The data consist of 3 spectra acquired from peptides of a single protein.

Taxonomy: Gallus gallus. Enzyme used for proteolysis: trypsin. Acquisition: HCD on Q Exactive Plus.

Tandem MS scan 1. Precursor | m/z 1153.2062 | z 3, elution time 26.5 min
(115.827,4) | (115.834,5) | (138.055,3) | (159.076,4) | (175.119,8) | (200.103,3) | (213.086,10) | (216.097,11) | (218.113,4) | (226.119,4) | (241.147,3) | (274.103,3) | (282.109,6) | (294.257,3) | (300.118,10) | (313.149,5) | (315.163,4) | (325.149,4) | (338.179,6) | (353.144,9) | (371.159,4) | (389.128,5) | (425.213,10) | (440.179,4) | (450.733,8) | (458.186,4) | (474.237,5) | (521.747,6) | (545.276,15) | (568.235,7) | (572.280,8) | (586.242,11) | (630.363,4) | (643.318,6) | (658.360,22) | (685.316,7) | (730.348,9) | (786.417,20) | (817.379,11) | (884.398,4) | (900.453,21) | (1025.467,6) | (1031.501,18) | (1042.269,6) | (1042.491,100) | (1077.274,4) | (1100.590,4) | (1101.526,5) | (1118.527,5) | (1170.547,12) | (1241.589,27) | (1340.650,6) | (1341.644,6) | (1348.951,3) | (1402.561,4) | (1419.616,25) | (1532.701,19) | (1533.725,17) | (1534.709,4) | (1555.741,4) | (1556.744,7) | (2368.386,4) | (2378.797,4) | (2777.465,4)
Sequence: (tmt)-DEALQNMSADDLPDSASQVAQPQSSAFSYR
Certainty: secure
Annotated peaks:
175.12	y1
338.18	y2
425.21	y3
572.28	y4
643.32	y5
730.35	y6
817.38	y7
1042.49	y9
521.75	y9(2+)
1170.55	y10
1241.59	y11
1340.65	y12
1555.74	y14
474.24	b2
545.28	b3
658.36	b4
786.42	b5
900.45	b6
1031.50	b7
1118.53	b8
1419.62	b11
1532.70	b12
1025.47	y9-17
630.36	a4
159.08	internal SA
200.10	internal AQ
213.09	internal PD
216.10	internal SQ
226.12	internal QP
274.10	internal SAD
282.11	internal PDS-18
300.12	internal PDS
313.15	internal PQS
315.16	internal SQV
389.13	internal SADD
458.19	internal PDSAS
586.24	internal PDSASQ
1341.64	y12 13C
1556.74	y14 13C

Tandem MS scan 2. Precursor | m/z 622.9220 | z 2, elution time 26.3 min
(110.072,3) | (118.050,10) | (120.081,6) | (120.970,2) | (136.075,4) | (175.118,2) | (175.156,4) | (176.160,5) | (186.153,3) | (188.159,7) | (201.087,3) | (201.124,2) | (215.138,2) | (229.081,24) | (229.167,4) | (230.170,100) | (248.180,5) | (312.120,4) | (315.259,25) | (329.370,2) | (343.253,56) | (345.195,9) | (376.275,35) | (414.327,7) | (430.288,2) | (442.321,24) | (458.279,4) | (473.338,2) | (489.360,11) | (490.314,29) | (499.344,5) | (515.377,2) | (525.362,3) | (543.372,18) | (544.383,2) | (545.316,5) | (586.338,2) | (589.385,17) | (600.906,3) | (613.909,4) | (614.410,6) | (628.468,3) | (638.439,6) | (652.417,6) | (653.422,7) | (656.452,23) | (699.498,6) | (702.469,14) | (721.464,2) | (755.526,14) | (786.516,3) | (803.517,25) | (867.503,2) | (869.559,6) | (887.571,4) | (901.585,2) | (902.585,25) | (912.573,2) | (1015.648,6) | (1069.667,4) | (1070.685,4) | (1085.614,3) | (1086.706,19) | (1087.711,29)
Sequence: (tmt)-LVTLVNK(tmt)
Certainty: secure
Annotated peaks:
376.28	y1
490.31	y2
589.39	y3
702.47	y4
803.52	y5
902.59	y6
343.25	b1
442.32	b2
543.37	b3
656.45	b4
755.53	b5
869.56	b6
525.36	b3-18
638.44	b4-18
315.26	a1
414.33	a2
515.38	a3
613.91	prec-18(2+)
614.41	prec-17(2+)
201.12	internal VT
215.14	internal TL
230.17	intact tag

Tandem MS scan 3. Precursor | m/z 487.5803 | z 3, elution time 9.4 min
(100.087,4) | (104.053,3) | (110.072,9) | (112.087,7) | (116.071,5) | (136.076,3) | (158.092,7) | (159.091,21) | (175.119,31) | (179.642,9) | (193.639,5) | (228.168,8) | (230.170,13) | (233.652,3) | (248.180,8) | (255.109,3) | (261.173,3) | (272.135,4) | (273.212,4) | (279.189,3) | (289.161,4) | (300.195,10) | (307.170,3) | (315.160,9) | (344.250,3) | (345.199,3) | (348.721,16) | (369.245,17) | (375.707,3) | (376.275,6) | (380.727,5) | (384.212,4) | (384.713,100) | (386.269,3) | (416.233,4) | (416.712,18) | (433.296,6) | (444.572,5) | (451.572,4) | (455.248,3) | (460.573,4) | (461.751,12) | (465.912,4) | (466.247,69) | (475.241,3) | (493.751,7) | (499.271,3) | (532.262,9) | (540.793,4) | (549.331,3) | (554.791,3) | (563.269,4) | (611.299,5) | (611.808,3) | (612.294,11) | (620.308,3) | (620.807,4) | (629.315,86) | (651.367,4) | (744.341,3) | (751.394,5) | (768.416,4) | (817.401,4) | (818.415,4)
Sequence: (tmt)-RPM(ox)SDPGWNR
Certainty: secure
Annotated peaks:
175.12	y1
289.16	y2
475.24	y3
532.26	y4
629.32	y5
315.16	y5(2+)
744.34	y6
386.27	b1
193.64	b1(2+)
416.71	b5(2+)
493.75	b7(2+)
158.09	y1-17
272.14	y2-17
612.29	y5-17
233.65	b2-17(2+)
307.17	b3-17(2+)
768.42	b5-64
466.25	prec-64(3+)
104.05	imm. M
112.09	imm. R-17
159.09	imm. W
230.17	intact tag

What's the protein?
GTPase-activating protein and VPS9 domain-containing protein 1 (GAPVD1, A0A3Q2TVQ8).

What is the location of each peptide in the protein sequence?
LVTLVNK (258-264), RPMSDPGWNR (938-947), DEALQNMSADDLPDSASQVAQPQSSAFSYR (1099-1128).

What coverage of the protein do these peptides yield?
The sequence coverage is 47 of 1488 residues, equal to 3%.